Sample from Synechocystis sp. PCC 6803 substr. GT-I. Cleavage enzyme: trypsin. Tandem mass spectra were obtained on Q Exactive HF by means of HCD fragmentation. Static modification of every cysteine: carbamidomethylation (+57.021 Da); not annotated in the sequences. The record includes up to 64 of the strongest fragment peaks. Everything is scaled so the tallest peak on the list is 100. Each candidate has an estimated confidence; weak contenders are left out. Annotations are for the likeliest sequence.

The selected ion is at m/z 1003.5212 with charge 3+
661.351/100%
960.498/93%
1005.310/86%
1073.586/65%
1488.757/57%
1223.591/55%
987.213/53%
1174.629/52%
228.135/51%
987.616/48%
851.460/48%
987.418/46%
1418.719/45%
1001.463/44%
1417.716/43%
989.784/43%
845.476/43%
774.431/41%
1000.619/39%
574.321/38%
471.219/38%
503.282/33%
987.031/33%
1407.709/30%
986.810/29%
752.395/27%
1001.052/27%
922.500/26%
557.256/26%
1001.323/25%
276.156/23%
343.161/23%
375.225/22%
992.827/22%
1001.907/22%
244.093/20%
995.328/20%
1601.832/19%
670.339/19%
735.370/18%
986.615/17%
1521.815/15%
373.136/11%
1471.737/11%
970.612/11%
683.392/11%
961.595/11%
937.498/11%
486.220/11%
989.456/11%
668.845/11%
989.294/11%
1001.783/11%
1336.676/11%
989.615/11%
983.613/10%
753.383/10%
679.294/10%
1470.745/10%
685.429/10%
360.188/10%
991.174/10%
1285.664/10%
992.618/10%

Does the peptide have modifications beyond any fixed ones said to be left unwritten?
None.

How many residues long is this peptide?
Residue count: 29.

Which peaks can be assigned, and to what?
{"276.16": "y(2) +EK", "375.23": "y(3) +V", "503.28": "y(4) +Q", "574.32": "y(5) +A", "661.35": "y(6) +S", "774.43": "y(7) +L", "845.48": "y(8) +A", "960.50": "y(9) +D", "1073.59": "y(10) +I", "1174.63": "y(11) +T", "1417.72": "y(13) +DQ", "1488.76": "y(14) +A", "1601.83": "y(15) +I", "228.14": "b(2) +NL", "343.16": "b(3) +D", "471.22": "b(4) +Q", "752.40": "b(7) +PLA", "851.46": "b(8) +V", "922.50": "b(9) +A", "1223.59": "b(12) +GDE", "1336.68": "b(13) +L", "1407.71": "b(14) +A", "1285.66": "y(12)-NH3", "1470.75": "y(14)-H2O", "1471.74": "y(14)-NH3", "735.37": "b(7)-NH3", "244.09": "int. DQ", "373.14": "int. AGDE", "1418.72": "y(13) iso1"}

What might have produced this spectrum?
NLDQPLAVAGDELAIADQTIDALSAQVEK
Confidence: 99%

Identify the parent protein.
Putative methyl-accepting chemotaxis protein sll0041 (sll0041, Q55445), residues 286 to 314.